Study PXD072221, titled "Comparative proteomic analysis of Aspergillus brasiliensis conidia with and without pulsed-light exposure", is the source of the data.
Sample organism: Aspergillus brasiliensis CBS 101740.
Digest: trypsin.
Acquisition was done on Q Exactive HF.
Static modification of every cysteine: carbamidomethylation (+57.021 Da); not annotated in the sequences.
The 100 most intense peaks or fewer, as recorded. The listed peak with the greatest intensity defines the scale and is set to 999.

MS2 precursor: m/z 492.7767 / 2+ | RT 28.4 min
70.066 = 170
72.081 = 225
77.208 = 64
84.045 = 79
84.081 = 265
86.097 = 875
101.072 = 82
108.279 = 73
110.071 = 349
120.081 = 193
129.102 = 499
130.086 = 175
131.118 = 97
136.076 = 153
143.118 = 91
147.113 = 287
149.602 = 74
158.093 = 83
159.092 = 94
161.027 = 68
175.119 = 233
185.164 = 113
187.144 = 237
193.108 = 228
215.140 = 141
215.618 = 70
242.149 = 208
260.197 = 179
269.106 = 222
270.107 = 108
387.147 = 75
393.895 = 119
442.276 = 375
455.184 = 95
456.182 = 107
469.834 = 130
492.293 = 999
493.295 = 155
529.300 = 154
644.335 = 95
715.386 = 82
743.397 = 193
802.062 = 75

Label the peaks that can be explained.
175.12 y1 +R, 442.28 y4 +PVA, 644.34 y6 +SD, 743.40 y7 +V, 242.15 b2 +IQ, 158.09 y1-NH3, 70.07 imm(P), 72.08 imm(V), 84.05 imm(Q-NH3), 86.10 imm(L/I), 101.07 imm(Q)

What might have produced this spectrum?
IQVSDPVAR [probable]

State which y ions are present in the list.
y1, y4, y6 and y7.

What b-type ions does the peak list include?
b2.

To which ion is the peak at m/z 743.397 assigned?
What appears at m/z 743.397 is y7, namely the last 7 residues (VSDPVAR), charge 1+.

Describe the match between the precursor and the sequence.
The error is -1.2 ppm, given a calculated m/z of 492.7773.